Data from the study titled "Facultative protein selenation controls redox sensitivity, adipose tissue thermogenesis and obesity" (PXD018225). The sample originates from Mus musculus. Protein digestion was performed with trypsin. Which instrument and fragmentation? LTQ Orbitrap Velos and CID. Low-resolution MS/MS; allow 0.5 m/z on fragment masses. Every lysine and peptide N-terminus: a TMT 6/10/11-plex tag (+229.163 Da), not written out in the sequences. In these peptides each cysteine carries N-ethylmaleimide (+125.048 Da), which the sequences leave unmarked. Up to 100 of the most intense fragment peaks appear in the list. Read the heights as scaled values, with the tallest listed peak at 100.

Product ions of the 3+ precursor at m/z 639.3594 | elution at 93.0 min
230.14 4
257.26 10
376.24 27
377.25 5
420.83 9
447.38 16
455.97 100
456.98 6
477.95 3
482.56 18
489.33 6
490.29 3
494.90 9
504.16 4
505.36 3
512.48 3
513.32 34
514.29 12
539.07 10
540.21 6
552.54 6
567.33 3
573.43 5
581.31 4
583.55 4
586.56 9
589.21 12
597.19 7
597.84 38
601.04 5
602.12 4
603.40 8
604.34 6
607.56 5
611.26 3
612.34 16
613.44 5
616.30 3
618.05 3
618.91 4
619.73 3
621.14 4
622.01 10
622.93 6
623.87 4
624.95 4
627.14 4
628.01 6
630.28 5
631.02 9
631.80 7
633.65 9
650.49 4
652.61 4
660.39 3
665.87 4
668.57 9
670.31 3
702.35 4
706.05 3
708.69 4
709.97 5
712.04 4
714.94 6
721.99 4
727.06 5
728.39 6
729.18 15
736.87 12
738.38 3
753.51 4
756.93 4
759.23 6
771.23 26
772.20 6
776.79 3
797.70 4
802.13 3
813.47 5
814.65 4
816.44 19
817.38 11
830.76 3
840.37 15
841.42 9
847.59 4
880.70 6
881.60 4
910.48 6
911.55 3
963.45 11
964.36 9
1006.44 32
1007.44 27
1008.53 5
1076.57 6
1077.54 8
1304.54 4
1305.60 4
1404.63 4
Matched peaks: y1 +K (376.24), y2 +H (513.32), y2^2 (257.26), y3 +V (612.34), y4 +C (840.37), y4^2 (420.83), y9^2 (729.18), b3 +MVE (589.21), b5 +IN (816.44), b6 +F (963.45), b6^2 (482.56), b7 +L (1076.57), b7^2 (539.07), b8 +C (1304.54), b10^2 +VH (771.23), prec-H2O^3 (633.65), y1 iso1 (377.25), y2 iso1 (514.29), y3 iso1 (613.44), b5 iso1 (817.38), y4 iso1 (841.42)
Peptide candidates: {"MVEINFLCVHK": 0.99}
Calculated monoisotopic mass: 1915.0465 Da; Error: +5.1 ppm; Explained intensity: 33%; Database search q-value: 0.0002; Precursor neutral mass: 1915.056 Da